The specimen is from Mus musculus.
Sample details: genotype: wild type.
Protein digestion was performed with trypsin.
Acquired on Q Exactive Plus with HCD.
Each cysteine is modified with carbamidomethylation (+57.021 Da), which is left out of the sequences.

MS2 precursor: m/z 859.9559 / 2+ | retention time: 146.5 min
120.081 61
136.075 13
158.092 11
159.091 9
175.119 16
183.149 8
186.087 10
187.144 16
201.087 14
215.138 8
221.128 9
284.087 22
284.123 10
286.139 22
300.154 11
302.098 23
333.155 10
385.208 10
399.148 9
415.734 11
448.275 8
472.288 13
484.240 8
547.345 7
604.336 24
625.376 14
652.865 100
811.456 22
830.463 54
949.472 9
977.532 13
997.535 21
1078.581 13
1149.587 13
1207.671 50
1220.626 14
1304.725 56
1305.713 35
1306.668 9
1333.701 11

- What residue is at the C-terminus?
  R, that is, arginine.

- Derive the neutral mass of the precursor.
  Subtract 1.00728 from the m/z and multiply the result by 2: 1717.897 Da.

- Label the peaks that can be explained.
  175.119 is y1+, 625.376 is y5+, 811.456 is y6+, 997.535 is y7+, 1207.671 is y9+, 604.336 is y9++, 1304.725 is y10+, 652.865 is y10++, 302.098 is b3+, 158.092 is y1-NH3+, 284.087 is b3-H2O+, 286.139 is internal GDL, 159.091 is imm W

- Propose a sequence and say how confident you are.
  1) EGDLPPLWWHIVTR - 99%

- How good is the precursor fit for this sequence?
  The calculated value is m/z 859.9543, and the resulting error is +1.9 ppm.

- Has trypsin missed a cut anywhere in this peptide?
  The peptide contains none.